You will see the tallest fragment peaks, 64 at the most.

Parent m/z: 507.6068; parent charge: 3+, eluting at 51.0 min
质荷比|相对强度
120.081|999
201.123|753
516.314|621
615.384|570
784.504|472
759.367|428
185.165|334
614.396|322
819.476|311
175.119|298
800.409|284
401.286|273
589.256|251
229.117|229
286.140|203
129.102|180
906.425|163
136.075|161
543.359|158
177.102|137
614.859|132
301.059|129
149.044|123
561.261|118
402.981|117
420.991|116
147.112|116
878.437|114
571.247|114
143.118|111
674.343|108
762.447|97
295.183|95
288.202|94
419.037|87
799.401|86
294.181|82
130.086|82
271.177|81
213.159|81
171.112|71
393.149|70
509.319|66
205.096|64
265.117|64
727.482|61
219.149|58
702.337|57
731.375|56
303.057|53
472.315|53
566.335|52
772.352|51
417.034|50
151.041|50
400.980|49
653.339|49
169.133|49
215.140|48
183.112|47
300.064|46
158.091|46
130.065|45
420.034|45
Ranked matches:
  DRESTLGFVDLLR (confidence 0.99)
Mods: none | Molecular formula: C66H109N19O22 | Mass error: -0.6 ppm | Share of listed intensity explained: 58% | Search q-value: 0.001 | From protein: Ribulose bisphosphate carboxylase large chain (rbcL, O03042) | Residues: 338-350 | Neutral mass: 1519.799 Da | Peptide ends: one end was not made by the enzyme
Assigned peaks: 120.081 [imm. F]; 201.123 [internal DL-CO]; 516.314 [y4]; 615.384 [y5]; 759.367 [b7]; 819.476 [y7]; 175.119 [y1]; 401.286 [y3]; 589.256 [b5]; 229.117 [internal DL]; 906.425 [b8]; 177.102 [internal GF-CO]; 561.261 [a5]; 878.437 [a8]; 571.247 [b5-H2O]; 143.118 [internal LG-CO]; 674.343 [a6]; 762.447 [y6]; 288.202 [y2]; 271.177 [y2-NH3]; 171.112 [internal LG]; 205.096 [internal GF]; 702.337 [b6]; 215.140 [internal TL]; 158.091 [y1-NH3]

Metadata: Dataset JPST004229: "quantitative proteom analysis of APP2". The sample comes from Arabidopsis thaliana. The sample was digested using trypsin. The mass spectrometer used was Orbitrap Exploris 480, with HCD as the fragmentation method.